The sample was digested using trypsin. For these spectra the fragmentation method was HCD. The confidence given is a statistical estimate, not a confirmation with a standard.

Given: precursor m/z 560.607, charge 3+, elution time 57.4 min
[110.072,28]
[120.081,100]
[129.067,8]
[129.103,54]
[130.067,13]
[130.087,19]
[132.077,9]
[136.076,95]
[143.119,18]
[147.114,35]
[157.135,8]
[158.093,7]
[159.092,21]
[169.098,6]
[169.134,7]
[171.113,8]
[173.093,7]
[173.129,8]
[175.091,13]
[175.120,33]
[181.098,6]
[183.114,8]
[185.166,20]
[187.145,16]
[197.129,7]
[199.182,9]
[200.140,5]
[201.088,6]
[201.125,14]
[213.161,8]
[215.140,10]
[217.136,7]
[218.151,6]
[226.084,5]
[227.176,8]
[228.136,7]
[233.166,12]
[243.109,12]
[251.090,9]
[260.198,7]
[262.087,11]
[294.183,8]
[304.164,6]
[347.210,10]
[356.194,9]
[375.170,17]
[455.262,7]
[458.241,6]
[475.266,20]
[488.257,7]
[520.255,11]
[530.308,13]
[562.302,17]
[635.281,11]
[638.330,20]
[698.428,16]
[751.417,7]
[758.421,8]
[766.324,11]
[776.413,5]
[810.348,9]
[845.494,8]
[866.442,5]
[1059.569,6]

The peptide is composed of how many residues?
Length: 13 residues.

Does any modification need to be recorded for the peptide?
Yes: oxidation on M1.

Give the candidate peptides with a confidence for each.
M(+15.99)NLIYYDLYQATR, 0.99

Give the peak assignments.
175.120: y1 | 347.210: y3 | 475.266: y4 | 638.330: y5 | 751.417: y6 | 866.442: y7 | 262.087: b2 | 375.170: b3 | 488.257: b4 | 158.093: y1-NH3 | 458.241: y4-NH3 | 136.076: Y immonium

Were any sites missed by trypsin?
No, none.

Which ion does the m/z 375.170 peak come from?
m/z: 375.170 | Ion: b3 | Description: the first 3 residues (MNL), charge 1+